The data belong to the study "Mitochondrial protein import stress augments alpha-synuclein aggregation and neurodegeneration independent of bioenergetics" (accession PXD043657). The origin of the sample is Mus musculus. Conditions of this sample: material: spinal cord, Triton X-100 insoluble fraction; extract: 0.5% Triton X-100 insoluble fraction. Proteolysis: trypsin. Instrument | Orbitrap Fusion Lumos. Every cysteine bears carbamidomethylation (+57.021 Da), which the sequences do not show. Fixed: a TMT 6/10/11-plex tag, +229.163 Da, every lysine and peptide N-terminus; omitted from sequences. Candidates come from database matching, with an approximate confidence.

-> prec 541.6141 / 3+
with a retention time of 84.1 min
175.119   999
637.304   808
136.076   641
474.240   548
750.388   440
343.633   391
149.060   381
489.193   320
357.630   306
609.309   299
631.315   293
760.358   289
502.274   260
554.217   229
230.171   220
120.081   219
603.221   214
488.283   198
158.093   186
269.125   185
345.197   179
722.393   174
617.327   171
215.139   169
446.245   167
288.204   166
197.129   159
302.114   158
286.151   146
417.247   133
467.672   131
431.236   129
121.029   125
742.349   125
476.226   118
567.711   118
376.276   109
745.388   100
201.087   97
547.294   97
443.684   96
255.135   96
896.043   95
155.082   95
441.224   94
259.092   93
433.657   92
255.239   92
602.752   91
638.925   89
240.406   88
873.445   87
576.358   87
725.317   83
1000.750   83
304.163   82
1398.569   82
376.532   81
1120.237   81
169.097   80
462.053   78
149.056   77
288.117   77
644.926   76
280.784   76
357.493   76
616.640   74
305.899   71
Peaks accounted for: 136.076 (immonium Y), 158.093 (y1-NH3), 175.119 (y1), 201.087 (internal EA), 230.171 (tag ion), 259.092 (internal EE), 286.151 (y2-NH3), 345.197 (b1), 431.236 (y3), 446.245 (a2), 474.240 (b2), 502.274 (y4), 609.309 (a3), 631.315 (y5), 637.304 (b3), 722.393 (a4), 742.349 (y6-H2O), 750.388 (b4), 760.358 (y6), 873.445 (y7)
Shortlist:
- DEYLLEEAQQR: 0.99
Modified residues: only the fixed ones
Calculated monoisotopic mass: 1621.8151 Da
Precursor mass error: +3.3 ppm
Intensity explained: 49%
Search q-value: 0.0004
Protein's organism: Mus musculus
Observed mass: 1621.820 Da